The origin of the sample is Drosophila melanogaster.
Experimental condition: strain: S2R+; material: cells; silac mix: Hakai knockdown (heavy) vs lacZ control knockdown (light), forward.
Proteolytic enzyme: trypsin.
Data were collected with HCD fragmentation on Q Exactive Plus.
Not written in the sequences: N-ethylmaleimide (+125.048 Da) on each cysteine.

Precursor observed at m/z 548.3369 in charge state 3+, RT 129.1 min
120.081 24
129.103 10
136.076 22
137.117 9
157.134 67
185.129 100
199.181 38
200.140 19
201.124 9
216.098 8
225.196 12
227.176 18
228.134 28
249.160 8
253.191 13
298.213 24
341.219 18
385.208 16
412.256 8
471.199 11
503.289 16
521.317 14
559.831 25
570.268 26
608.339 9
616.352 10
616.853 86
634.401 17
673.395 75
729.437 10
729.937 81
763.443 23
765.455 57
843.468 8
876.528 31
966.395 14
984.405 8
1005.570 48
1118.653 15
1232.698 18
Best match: IALLNIELELK(+8)AER(+10)
Est. probability: 99%
Formula: C61[13C]12H129N13[15N]6O22
Intensity explained: 81%
Backbone bonds with an ion: 12 of 13
Species: Drosophila melanogaster
Observed mass: 1641.989 Da
Residues whose order the peaks leave open: A12-E13
Fragment annotation: b(2) = 185.13 | y(10)++ = 616.85 | b(13)++ = 729.94 | y(11)++ = 673.40 | a(2) = 157.13 | y(13)++ = 765.46 | y(8) = 1005.57 | int. LL-CO = 199.18 | y(7) = 876.53 | int. LN = 228.13 | y(9)++ = 559.83 | b(3) = 298.21 | y(6) = 763.44 | int. LN-CO = 200.14 | int. LLN = 341.22 | int. LL = 227.18 | y(10) = 1232.70 | y(5) = 634.40 | y(8)++ = 503.29 | y(3) = 385.21 | y(9) = 1118.65 | y(4) = 521.32 | y(10)-NH3++ = 608.34 | int. ALLN = 412.26